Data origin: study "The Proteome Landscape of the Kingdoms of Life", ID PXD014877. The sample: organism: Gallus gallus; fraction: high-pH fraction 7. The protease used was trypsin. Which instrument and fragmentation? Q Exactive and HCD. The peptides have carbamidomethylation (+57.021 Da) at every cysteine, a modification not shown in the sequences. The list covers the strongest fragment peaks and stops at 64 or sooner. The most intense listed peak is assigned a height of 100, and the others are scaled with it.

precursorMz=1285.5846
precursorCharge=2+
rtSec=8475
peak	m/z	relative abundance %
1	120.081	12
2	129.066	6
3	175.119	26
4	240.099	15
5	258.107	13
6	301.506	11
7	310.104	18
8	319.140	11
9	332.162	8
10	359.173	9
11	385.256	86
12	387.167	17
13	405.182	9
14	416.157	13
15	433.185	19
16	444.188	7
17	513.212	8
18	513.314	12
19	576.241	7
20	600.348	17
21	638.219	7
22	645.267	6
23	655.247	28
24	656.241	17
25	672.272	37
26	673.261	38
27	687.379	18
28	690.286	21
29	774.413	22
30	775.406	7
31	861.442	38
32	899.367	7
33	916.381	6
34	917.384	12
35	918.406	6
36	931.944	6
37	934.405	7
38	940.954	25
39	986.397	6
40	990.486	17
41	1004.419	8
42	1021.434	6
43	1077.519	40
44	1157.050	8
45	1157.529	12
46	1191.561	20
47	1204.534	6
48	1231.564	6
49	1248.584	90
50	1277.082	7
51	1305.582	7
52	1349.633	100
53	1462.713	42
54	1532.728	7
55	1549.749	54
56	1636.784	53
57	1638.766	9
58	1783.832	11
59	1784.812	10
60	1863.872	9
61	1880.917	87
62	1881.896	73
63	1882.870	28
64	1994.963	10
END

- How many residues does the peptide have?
  It contains 24 residues.

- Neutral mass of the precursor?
  Multiplying (m/z − 1.00728) by 2 gives a neutral mass of 2569.155 Da.

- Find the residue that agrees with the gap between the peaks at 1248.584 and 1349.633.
  The residue mass of threonine (T) is 101.048, which matches the gap of 101.049.

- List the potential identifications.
  * EQFGNNPFSSLTGNSESSSSQPLR (90%)

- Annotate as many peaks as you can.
  1349.633 y(13); 1248.584 y(12); 1880.917 y(18); 385.256 y(3); 1549.749 y(15); 1636.784 y(16); 1462.713 y(14); 1077.519 y(10); 861.442 y(8); 673.261 b(6)-NH3; 672.272 b(6)-H2O; 175.119 y(1); 940.954 y(18)^2+; 774.413 y(7); 690.286 b(6); 1191.561 y(11); 433.185 int FGNN; 687.379 y(6); 387.167 b(3)-H2O; 600.348 y(5); 990.486 y(9); 240.099 b(2)-H2O; 258.107 b(2); 917.384 b(8)-NH3; 513.314 y(4); 120.081 imm. F; 319.140 int FGN; 359.173 int NPF; 405.182 b(3); 1863.872 y(18)-NH3; 1004.419 b(9)-NH3; 332.162 int PFS; 1157.050 y(22)^2+; 934.405 b(8); 444.188 b(4)-H2O; 576.241 b(5); 1305.582 b(12)-NH3; 1277.082 prec-NH3^2+; 1532.728 y(15)-NH3; 1231.564 y(12)-NH3; 1204.534 b(11)-NH3; 1021.434 b(9); 931.944 y(18)-H2O^2+

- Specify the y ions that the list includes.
  y1, y3, y4, y5, y6, y7, y8, y9, y10, y11, y12, y13, y14, y15, y16, y18 and y22.

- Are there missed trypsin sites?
  None.

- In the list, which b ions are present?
  b2, b3, b5, b6, b8 and b9.